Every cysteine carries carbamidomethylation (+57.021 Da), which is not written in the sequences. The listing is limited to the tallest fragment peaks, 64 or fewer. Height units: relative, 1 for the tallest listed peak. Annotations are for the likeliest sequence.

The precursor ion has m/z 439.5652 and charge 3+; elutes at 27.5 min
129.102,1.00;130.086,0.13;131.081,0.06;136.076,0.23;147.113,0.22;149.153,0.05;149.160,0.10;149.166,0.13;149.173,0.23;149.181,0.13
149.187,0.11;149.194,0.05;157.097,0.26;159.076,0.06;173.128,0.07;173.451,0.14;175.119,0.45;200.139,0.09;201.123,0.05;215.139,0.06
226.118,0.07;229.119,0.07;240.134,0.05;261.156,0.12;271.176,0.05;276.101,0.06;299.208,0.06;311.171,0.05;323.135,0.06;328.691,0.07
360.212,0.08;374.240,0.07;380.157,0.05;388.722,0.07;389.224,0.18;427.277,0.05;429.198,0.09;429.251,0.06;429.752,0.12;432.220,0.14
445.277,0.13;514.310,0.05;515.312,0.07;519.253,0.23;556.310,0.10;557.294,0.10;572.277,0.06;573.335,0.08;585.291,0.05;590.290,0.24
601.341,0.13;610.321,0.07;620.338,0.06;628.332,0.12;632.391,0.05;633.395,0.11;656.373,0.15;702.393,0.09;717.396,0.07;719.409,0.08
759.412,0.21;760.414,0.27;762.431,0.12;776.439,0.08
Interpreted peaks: [(129.102, "y1-H2O"), (590.290, "y6"), (519.253, "y5"), (147.113, "y1"), (432.220, "y4"), (130.086, "y1-NH3"), (628.332, "b6"), (261.156, "y2"), (557.294, "b5"), (429.198, "internal-VEEA"), (200.139, "b2"), (610.321, "b6-H2O"), (299.208, "b3"), (572.277, "y6-H2O"), (131.081, "y2++")]
Peptide matches:
1. AKVEEAVASGNNK - 99%
Formula: C54H93N17O21
Calculated mass: 1315.6732 Da
Mass error: +0.4 ppm
Matched intensity: 35%
Cleavages seen: 9 of 12
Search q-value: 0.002
Source protein: Small ribosomal subunit protein uS19 (rpsS, Q8RIF9)
Organism: Fusobacterium nucleatum
Peptide ends: one end was not made by the enzyme
Order not shown by the fragments: A1-K2, G10-N11

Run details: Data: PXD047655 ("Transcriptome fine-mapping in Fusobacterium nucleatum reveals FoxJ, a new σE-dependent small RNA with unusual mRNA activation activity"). Organism(s): Fusobacterium nucleatum subsp. nucleatum ATCC 23726. Sample conditions: strain: ATCC 23726; material: cells; genome: NZ_CP028109.1. The protein sample was treated with trypsin for digestion. Fragmentation by HCD; spectra measured on Orbitrap Fusion.